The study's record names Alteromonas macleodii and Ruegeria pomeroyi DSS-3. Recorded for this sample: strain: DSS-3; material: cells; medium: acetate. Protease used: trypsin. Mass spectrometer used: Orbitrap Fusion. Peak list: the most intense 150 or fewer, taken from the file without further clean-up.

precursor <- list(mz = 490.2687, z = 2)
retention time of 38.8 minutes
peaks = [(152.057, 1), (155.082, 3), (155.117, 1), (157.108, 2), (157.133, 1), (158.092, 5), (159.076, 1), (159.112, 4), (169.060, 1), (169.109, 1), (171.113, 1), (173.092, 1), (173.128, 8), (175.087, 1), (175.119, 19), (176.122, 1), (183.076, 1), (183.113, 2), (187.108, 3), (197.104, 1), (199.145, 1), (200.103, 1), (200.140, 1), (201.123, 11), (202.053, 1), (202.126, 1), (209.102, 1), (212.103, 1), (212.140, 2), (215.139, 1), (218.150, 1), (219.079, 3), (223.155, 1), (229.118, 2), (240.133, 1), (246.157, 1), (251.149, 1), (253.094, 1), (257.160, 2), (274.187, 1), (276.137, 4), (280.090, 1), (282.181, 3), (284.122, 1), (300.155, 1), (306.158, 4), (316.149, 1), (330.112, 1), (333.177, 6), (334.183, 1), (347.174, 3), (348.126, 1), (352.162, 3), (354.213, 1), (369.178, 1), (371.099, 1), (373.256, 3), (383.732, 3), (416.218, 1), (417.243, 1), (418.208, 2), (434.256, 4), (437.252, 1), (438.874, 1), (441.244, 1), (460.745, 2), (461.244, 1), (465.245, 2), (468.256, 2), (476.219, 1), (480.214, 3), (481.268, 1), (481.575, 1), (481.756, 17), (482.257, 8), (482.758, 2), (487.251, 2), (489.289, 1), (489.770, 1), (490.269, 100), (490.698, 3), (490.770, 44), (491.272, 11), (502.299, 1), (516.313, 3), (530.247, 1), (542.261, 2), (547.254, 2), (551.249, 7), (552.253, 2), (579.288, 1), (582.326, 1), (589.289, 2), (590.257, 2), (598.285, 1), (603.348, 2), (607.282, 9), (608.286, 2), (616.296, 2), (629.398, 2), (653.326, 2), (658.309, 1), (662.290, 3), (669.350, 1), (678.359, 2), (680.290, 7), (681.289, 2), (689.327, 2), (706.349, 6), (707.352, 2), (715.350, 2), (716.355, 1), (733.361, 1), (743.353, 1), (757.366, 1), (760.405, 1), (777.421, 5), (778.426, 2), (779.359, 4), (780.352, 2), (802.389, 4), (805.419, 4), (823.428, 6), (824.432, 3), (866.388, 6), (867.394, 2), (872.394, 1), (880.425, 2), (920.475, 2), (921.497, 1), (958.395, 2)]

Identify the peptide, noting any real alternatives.
RGYTEVVR
Assignment confidence: 99%
Next best: none

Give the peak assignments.
175.119 is y(1), 274.187 is y(2), 373.256 is y(3), 502.299 is y(4), 603.348 is y(5), 823.428 is y(7), 607.282 is b(5), 706.349 is b(6), 805.419 is b(7), 157.108 is y(1)-H2O, 158.092 is y(1)-NH3, 257.160 is y(2)-NH3, 197.104 is b(2)-NH3, 590.257 is b(5)-NH3, 689.327 is b(6)-NH3, 579.288 is a(5), 678.359 is a(6), 777.421 is a(7), 481.268 is precursor-H2O++, 481.756 is precursor-NH3++, 490.269 is precursor++, 176.122 is y(1) isotope, 482.257 is precursor-NH3++ isotope, 482.758 is precursor-NH3++ 2nd isotope, 490.770 is precursor++ isotope, 491.272 is precursor++ 2nd isotope, 608.286 is b(5) isotope, 707.352 is b(6) isotope, 778.426 is a(7) isotope, 824.432 is y(7) isotope
Likely interfering peptide: ISVEAM[+15.9949]KAD, 2+, precursor 490.24. Ions: 201.123 is b(2), 333.177 is y(3), 480.214 is y(4), 551.249 is y(5), 680.290 is y(6), 779.359 is y(7), 866.388 is y(8)